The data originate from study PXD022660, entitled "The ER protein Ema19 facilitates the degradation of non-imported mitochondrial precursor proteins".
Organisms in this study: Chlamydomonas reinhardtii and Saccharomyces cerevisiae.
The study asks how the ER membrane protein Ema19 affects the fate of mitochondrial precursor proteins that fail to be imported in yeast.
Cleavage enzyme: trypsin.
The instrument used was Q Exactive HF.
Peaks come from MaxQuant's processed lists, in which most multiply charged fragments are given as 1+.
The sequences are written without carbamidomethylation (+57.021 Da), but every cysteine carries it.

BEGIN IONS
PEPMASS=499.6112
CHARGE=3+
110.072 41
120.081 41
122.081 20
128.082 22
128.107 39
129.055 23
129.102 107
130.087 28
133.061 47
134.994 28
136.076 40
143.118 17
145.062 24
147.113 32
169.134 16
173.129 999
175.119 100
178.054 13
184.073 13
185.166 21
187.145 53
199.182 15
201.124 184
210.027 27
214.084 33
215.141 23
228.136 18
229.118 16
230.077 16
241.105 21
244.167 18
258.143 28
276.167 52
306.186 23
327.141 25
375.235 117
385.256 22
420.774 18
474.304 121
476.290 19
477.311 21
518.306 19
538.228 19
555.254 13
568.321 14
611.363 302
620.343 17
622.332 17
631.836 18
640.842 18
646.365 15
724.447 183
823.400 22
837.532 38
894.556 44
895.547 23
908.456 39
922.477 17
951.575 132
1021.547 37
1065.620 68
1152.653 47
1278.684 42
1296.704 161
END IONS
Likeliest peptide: TVGSSNGGLIHVVTR
How sure: high
Lower-ranked matches: none
Elemental formula: C63H109N21O21 | Precursor mass error: +0.7 ppm | Intensity explained: 72% | Observed mass: 1495.812 Da | Stretches of unproven order: T1-V2
Interpreted peaks: 110.072: imm(H), 145.062: internal-GS, 173.129: a2+, 175.119: y1+, 201.124: b2+, 228.136: internal-GGL, 258.143: b3+, 276.167: y2+, 306.186: y5++, 375.235: y3+, 474.304: y4+, 476.290: y9++, 568.321: y11-NH3++, 611.363: y5+, 620.343: y12++, 724.447: y6+, 837.532: y7+, 894.556: y8+, 951.575: y9+, 1065.620: y10+, 1152.653: y11+, 1278.684: y13-H2O+, 1296.704: y13+